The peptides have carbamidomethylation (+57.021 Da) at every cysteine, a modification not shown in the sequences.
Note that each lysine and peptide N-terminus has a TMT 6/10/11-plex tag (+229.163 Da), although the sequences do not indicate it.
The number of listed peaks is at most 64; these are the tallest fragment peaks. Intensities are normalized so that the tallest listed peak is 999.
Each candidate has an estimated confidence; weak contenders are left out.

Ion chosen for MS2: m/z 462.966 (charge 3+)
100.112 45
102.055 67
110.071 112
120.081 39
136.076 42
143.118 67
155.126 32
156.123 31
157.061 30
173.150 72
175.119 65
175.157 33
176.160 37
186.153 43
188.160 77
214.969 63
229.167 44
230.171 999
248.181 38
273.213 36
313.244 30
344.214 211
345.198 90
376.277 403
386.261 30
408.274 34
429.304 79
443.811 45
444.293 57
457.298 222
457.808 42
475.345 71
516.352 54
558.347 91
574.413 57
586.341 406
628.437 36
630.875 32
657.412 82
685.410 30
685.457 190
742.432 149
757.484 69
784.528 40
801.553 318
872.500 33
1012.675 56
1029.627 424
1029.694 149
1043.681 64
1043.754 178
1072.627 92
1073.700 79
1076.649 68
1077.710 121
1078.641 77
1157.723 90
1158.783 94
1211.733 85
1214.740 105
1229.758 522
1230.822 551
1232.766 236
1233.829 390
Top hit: NLEVGIRK (prob. 99%)
Calculated monoisotopic mass: 1385.8760 Da; Intensity explained: 41%; Bond coverage: 6 of 7; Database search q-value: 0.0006; Taxon: Homo sapiens; Neutral mass: 1385.876 Da; Residues the ladder does not order: I6-R7
Peak annotations: immonium E (102.06) | tag ion (230.17) | b1 (344.21) | y1 (376.28) | a2 (429.30) | b2 (457.30) | a3 (558.35) | b3 (586.34) | y3-NH3 (628.44) | a4 (657.41) | b4 (685.41) | y4-NH3 (685.46) | b5 (742.43) | y5-NH3 (784.53) | y5 (801.55) | y7 (1043.68)

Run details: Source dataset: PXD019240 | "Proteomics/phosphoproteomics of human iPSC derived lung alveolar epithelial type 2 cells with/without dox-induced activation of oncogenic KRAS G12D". The sample derives from Homo sapiens. Sample conditions: strain: iPSC line with NKX2-1 GFP and SFTPC tdTomato reporters; material: iPSC-derived alveolar epithelial type 2 cells; genotype: doxycycline-inducible KRAS G12D in AAVS1; extract: whole proteome; tmt mix: doxycycline vs vehicle. Protein cleavage by trypsin. The experiment used Q Exactive HF-X as its mass spectrometer. The peak lists were processed by MaxQuant, which moves fragments of known charge to their 1+ m/z.